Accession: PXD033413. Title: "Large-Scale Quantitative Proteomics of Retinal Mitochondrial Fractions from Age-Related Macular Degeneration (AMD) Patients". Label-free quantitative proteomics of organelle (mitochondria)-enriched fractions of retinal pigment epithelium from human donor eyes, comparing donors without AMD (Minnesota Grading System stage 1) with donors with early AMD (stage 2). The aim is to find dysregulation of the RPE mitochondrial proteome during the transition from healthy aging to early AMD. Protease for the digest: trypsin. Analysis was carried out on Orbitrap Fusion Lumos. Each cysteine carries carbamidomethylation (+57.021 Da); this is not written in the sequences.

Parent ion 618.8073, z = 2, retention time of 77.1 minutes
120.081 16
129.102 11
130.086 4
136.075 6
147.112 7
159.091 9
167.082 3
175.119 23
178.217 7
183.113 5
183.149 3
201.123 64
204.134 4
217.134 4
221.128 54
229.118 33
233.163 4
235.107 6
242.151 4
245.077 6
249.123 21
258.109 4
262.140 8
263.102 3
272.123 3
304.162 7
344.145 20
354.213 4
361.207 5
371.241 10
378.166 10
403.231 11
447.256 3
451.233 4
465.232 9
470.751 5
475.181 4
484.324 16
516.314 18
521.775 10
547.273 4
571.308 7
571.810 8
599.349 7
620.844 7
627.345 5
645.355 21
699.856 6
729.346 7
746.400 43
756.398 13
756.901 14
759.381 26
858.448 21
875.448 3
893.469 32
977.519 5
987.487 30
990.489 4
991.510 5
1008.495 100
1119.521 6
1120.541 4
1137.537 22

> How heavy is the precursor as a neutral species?
The calculation (m/z − 1.00728) × 2 returns 1235.600 Da.

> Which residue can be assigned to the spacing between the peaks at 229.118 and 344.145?
The match is aspartate (D): gap 115.027, residue mass 115.027.

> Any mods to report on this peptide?
No.

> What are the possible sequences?
* VEDFTELVER | 99%

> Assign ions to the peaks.
1008.495 y8; 201.123 a2; 746.400 y6; 229.118 b2; 893.469 y7; 175.119 y1; 1137.537 y9; 645.355 y5; 344.145 b3; 516.314 y4; 120.081 Imm-F; 403.231 y3; 304.162 y2; 1119.521 y9-H2O; 235.107 DF-CO internal; 245.077 ED internal; 627.345 y5-H2O; 990.489 y8-H2O; 875.448 y7-H2O; 263.102 DF internal
Further peaks fit a co-eluting peptide: TFEVCDLPVR (2+, m/z 618.31): 249.123 b2; 371.241 y3; 378.166 b3; 484.324 y4; 599.349 y5; 759.381 y6; 858.448 y7; 987.487 y8